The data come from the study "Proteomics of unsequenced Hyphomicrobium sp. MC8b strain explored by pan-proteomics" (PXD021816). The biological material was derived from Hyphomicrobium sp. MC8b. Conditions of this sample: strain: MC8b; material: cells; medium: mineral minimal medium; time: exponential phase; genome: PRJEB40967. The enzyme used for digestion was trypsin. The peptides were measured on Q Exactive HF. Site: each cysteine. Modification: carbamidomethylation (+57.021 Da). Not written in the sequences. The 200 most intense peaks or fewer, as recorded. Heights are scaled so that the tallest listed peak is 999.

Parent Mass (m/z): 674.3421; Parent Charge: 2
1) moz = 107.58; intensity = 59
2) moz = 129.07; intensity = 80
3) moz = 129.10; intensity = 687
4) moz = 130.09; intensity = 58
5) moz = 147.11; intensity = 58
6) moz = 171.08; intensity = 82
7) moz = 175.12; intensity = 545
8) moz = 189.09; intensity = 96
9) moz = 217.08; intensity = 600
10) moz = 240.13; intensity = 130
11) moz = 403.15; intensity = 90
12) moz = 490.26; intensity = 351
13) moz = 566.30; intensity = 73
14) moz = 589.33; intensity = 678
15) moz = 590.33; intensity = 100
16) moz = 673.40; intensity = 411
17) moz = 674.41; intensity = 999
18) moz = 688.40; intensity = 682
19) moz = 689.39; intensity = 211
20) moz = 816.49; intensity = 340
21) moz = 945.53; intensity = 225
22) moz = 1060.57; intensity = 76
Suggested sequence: TDADEKVVSVER (very strong)
Modifications: none | Mass error: +1.4 ppm | Cleavages seen: 8 of 11 | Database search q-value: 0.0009 | Protein match: DNA gyrase subunit A (gyrA, A0A1I7N2R8) | Protein positions: 889-900 | Precursor neutral mass: 1346.670 Da | Residues whose order the peaks leave open: T1-D2, S9-E11
Fragment matches:
175.12: y1
189.09: a2
217.08: b2
403.15: b4
490.26: y4
566.30: y10²⁺
589.33: y5
590.33: y5 M+1
688.40: y6
816.49: y7
945.53: y8
1060.57: y9